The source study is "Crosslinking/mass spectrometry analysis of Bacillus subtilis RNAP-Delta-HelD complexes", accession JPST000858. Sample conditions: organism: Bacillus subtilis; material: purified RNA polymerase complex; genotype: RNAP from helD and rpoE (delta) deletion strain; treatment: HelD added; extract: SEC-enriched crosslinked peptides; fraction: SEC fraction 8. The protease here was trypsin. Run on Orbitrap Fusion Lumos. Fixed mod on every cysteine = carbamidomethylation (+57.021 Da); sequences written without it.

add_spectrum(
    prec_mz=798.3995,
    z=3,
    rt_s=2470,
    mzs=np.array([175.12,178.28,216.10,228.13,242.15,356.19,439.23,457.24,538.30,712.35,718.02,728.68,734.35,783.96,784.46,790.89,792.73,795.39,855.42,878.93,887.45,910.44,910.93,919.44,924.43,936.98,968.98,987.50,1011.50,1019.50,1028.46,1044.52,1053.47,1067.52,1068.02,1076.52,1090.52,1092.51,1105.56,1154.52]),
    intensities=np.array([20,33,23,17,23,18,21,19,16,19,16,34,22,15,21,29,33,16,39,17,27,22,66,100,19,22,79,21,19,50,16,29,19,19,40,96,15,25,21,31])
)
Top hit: AGINTVQELANKTEEDMM[Oxidation]KVR [tentative, 50%]; AGINTVQELANKTEEDM[Oxidation]MKVR [tentative, 45%]
Measured neutral mass: 2392.177 Da
Annotation, taking the likeliest candidate:
y1 175.12
NT internal 216.10
IN internal 228.13
b3 242.15
b4 356.19
b5-H2O 439.23
b5 457.24
b6-H2O 538.30
y18³⁺ 718.02
y12²⁺ 734.35
y13²⁺ 790.89
precursor-NH3³⁺ 792.73
y6 795.39
y14²⁺ 855.42
y15-CH4SO²⁺ 887.45
y15-H2O²⁺ 910.44
y15-NH3²⁺ 910.93
y15²⁺ 919.44
y7 924.43
y16-CH4SO²⁺ 936.98
y16²⁺ 968.98
y17-CH4SO²⁺ 987.50
y17²⁺ 1019.50
y18-CH4SO²⁺ 1044.52
y8 1053.47
y18-H2O²⁺ 1067.52
y18-NH3²⁺ 1068.02
y18²⁺ 1076.52
y9-CH4SO 1090.52
y9 1154.52